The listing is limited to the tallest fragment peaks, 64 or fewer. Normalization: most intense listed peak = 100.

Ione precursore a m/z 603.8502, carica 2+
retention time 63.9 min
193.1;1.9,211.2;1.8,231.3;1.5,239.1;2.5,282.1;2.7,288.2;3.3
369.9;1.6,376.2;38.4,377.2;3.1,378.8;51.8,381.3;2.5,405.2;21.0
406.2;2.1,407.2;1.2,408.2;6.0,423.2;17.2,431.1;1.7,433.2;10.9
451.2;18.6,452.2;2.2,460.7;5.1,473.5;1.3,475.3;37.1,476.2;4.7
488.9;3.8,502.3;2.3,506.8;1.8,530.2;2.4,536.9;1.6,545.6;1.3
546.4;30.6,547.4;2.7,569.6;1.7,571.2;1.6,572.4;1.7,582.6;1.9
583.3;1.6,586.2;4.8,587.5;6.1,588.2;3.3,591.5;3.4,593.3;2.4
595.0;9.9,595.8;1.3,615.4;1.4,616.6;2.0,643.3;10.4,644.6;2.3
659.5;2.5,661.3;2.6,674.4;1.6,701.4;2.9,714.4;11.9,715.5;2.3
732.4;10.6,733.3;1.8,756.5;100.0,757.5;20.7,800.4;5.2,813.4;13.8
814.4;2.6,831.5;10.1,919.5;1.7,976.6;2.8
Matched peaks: y1 = 376.2 | y2 = 475.3 | y3 = 546.4 | y4 = 659.5 | y5 = 756.5 | y5^2 = 378.8 | y7 = 976.6 | y7^2 = 488.9 | b3 = 288.2 | b4 = 451.2 | b6 = 661.3 | b7 = 732.4 | b8 = 831.5 | b4-H2O = 433.2 | b5-H2O = 530.2 | b6-H2O = 643.3 | b7-H2O = 714.4 | b8-H2O = 813.4 | a4 = 423.2 | prec-H2O^2 = 595.0 | y1 13C = 377.2 | b4 13C = 452.2 | y2 13C = 476.2 | y3 13C = 547.4 | b7-H2O 13C = 715.5 | b7 13C = 733.3 | y5 13C = 757.5 | b8-H2O 13C = 814.4
Best candidate: ETGYPLAVK(tmt) (prob. 0.99)
Mods: a TMT 6/10/11-plex tag on K9
Formula: C53[13C]4H92N11[15N]O16
Theoretical neutral mass: 1205.6859 Da
Precursor mass error: -0.0 ppm
Bonds covered: 7 of 8
Species: Homo sapiens

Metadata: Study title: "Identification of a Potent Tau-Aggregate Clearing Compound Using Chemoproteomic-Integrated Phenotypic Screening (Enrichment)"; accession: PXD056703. The biological source of the sample is Homo sapiens. Chemoproteomic target identification for a tau-aggregate clearing compound: SH-SY5Y cells were treated with photoaffinity/alkyne probe compounds with or without excess competitor compound, and probe-labelled proteins were enriched and quantified by TMT multiplexing. The study aims to find the protein targets (e.g. ER thioredoxin-domain proteins) that mediate tau aggregate clearance. Recorded for this sample: strain: SH-SY5Y; material: cell lysate; extract: streptavidin enrichment of probe-labelled proteins. The proteins underwent trypsin digestion. Note that the data were acquired on Orbitrap Fusion Lumos with CID fragmentation. MS2 resolution: low (0.5 m/z tolerance).